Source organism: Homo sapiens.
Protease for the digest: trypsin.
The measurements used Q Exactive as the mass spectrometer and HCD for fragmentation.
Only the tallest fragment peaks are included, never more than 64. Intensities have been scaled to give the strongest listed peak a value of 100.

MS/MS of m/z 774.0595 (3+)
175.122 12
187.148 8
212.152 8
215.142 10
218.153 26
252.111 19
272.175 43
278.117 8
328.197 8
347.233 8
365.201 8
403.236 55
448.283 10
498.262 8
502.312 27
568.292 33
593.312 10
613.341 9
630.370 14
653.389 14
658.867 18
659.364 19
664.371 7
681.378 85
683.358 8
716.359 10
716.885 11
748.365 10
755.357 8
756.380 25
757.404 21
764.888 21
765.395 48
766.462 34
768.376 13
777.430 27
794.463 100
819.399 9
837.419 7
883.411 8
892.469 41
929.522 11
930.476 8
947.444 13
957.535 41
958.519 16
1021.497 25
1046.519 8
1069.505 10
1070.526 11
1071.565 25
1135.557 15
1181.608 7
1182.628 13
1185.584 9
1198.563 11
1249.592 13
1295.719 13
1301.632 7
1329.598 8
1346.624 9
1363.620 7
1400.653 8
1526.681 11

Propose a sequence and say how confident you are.
RPENAIIYNNNEDFQVGQAK (99%)

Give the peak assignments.
| m/z | ion |
|---|---|
| 218.15 | y2 |
| 278.12 | YN internal |
| 365.20 | b3-H2O |
| 403.24 | y4 |
| 502.31 | y5 |
| 568.29 | b5 |
| 593.31 | b10++ |
| 613.34 | y6-NH3 |
| 630.37 | y6 |
| 681.38 | b6 |
| 755.36 | y13-NH3++ |
| 766.46 | a7 |
| 768.38 | precursor-NH3+++ |
| 777.43 | y7 |
| 794.46 | b7 |
| 892.47 | y8 |
| 957.54 | b8 |
| 1021.50 | y9 |
| 1071.57 | b9 |
| 1135.56 | y10 |
| 1249.59 | y11 |
| 1346.62 | y12-NH3 |
| 1363.62 | y12 |
| 1526.68 | y13 |